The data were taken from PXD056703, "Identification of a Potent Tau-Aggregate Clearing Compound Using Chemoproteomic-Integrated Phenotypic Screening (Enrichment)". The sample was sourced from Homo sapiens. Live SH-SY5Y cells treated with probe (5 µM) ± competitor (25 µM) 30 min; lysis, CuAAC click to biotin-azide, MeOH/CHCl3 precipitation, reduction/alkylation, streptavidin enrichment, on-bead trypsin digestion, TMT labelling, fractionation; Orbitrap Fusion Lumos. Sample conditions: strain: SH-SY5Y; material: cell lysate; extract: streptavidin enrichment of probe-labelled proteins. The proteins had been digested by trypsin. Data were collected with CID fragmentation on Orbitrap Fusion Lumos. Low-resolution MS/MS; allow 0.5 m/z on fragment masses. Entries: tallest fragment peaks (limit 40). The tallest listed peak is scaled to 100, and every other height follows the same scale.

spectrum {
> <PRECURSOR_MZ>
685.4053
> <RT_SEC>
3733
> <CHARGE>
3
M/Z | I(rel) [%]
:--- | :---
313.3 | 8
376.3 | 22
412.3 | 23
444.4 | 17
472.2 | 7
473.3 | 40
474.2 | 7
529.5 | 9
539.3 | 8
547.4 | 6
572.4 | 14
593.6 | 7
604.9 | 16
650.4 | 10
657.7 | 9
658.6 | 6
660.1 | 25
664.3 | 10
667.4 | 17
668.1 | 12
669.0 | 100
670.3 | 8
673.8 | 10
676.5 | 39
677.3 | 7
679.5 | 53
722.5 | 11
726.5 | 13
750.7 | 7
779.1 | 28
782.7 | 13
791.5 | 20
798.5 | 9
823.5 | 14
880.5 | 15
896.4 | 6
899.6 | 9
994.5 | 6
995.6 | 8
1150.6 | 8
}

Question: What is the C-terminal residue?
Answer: The residue is lysine (K).

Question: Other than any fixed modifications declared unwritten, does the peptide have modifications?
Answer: Yes, it carries a TMT 6/10/11-plex tag on K12 and a TMT 6/10/11-plex tag on K14.

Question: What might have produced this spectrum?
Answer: QQQILEEQGLGK(tmt)PK(tmt)
Confidence: 99%
Not ruled out: n/a

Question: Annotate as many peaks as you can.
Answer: [(376.3, "y1"), (444.4, "y4^2"), (473.3, "y2"), (474.2, "y2 isotope"), (529.5, "y6^2"), (593.6, "y7^2"), (657.7, "y8^2"), (679.5, "p-H2O^3"), (722.5, "y9^2 or b6-H2O"), (779.1, "y10^2"), (782.7, "b12-H2O^2"), (791.5, "b12^2"), (899.6, "y12^2")]

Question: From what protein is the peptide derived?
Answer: Calmodulin-regulated spectrin-associated protein 1 (CAMSAP1, Q5T5Y3), residues 1349 to 1362.

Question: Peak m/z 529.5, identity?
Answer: The annotation at m/z 529.5 is y6^2, which stands for the last 6 residues (GLGKPK), charge 2+.

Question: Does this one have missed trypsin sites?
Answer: There are none.

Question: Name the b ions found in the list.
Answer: b12.